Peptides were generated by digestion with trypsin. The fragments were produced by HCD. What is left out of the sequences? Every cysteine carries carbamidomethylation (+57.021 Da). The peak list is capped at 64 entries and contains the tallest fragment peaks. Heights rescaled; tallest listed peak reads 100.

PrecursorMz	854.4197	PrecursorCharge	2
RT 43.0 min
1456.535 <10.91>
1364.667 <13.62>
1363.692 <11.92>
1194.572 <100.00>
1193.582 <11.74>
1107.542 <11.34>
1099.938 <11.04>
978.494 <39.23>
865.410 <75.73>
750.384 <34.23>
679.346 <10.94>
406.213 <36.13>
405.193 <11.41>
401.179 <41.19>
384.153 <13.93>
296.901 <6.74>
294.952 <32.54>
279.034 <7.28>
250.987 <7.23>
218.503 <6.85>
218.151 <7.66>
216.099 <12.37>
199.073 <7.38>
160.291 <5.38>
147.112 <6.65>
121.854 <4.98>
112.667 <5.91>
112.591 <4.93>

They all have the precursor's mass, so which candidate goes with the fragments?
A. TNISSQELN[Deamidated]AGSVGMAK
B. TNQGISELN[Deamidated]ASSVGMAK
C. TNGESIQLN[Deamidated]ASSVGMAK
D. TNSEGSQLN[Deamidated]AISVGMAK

TNQGISELN[Deamidated]ASSVGMAK, candidate B.

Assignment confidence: 99%
Fragment matches: [(1194.57, "y12"), (865.41, "y9"), (401.18, "b4"), (978.49, "y10"), (406.21, "y4"), (750.38, "y8"), (384.15, "b4-NH3"), (1364.67, "y14"), (216.10, "b2"), (1107.54, "y11"), (679.35, "y7"), (218.15, "y2"), (199.07, "b2-NH3"), (147.11, "y1")]